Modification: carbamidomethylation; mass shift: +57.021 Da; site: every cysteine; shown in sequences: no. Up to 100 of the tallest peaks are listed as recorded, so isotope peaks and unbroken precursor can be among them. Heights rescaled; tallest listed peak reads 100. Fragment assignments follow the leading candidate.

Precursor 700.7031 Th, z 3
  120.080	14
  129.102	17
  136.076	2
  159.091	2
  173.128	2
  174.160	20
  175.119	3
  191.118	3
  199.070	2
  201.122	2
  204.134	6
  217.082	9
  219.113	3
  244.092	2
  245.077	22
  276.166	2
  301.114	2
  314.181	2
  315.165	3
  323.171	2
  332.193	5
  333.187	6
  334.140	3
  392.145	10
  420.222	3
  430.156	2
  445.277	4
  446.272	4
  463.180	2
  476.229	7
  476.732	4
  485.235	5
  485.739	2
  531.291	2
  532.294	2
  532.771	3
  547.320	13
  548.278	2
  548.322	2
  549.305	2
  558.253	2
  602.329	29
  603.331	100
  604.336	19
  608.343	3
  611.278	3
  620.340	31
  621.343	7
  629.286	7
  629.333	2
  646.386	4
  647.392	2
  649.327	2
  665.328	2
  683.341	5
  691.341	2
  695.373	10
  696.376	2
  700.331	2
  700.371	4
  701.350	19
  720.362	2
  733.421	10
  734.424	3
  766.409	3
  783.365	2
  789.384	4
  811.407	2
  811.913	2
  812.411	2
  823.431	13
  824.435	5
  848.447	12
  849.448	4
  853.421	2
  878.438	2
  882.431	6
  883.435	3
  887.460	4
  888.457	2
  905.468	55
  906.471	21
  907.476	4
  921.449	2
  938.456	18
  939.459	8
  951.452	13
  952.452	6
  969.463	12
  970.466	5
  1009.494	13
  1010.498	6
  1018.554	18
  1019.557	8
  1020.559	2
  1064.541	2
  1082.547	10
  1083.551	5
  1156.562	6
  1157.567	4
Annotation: 175.119 -> y1 +R; 276.166 -> y2 +T; 333.187 -> y3 +G; 446.272 -> y4 +L; 547.320 -> y5 +T; 646.386 -> y6 +V; 733.421 -> y7 +S; 848.447 -> y8 +D; 905.468 -> y9 +G; 1018.554 -> y10 +I; 301.114 -> b3 +GDQ; 430.156 -> b4 +E; 558.253 -> b5 +K; 629.286 -> b6 +A; 783.365 -> b8 +PG; 882.431 -> b9 +V; 969.463 -> b10 +S; 485.235 -> b10 2+; 1082.547 -> b11 +I; 887.460 -> y9-H2O; 611.278 -> b6-H2O; 951.452 -> b10-H2O; 476.229 -> b10-H2O 2+; 1064.541 -> b11-H2O; 532.771 -> b11-H2O 2+; 476.732 -> b10-H2O 2+ isotope; 485.739 -> b10 2+ isotope; 548.322 -> y5 isotope; 647.392 -> y6 isotope; 734.424 -> y7 isotope; 849.448 -> y8 isotope; 883.435 -> b9 isotope; 888.457 -> y9-H2O isotope; 906.471 -> y9 isotope; 907.476 -> y9 2nd isotope; 952.452 -> b10-H2O isotope; 970.466 -> b10 isotope; 1019.557 -> y10 isotope; 1020.559 -> y10 2nd isotope; 1083.551 -> b11 isotope
Best hit: GDQEKAPGVSIIGDSVTLGTR, 99%
Mass error: +0.8 ppm
Order not fixed by the main ion series: G1-Q3, P7-G8

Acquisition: The proteins had been digested by trypsin. Data were collected on Q Exactive HF.